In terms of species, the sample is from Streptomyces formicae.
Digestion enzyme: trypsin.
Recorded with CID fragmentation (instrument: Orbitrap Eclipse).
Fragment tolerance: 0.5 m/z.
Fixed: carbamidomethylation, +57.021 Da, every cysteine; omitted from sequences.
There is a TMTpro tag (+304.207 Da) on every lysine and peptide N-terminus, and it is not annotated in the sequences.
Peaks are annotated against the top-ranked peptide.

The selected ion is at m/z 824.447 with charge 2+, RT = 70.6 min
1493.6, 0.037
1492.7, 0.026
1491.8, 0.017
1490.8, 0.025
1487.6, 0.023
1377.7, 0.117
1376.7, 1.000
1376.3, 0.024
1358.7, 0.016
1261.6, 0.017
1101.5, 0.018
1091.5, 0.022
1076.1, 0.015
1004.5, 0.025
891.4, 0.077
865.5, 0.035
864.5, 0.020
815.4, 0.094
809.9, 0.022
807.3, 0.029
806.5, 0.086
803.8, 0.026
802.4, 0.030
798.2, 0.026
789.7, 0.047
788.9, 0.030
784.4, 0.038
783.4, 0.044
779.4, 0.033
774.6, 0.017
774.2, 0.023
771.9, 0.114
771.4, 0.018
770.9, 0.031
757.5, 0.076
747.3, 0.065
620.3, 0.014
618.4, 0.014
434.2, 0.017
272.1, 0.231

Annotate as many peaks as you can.
272.1: y(2) +PR; 757.5: y(7); 1101.5: y(11); 434.2: b(1) +E; 618.4: b(3) +LA; 891.4: b(6) +SAD; 1004.5: b(7) +L; 1091.5: b(8) +S; 1261.6: b(10) +GL; 1376.7: b(11) +D; 1358.7: b(11)-H2O; 815.4: precursor-H2O^2; 1377.7: b(11) M+1

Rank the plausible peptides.
  ELASADLSGLDPR (confidence 0.99)

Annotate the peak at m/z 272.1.
Assignment for m/z 272.1: y(2), i.e. the last 2 residues (PR), charge 1+.

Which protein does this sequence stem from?
Glycerate kinase (KY5_6775, A0A291QK16), residues 181 to 193.

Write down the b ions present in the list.
b1, b3, b6, b7, b8, b10 and b11.

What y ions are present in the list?
y2, y7 and y11.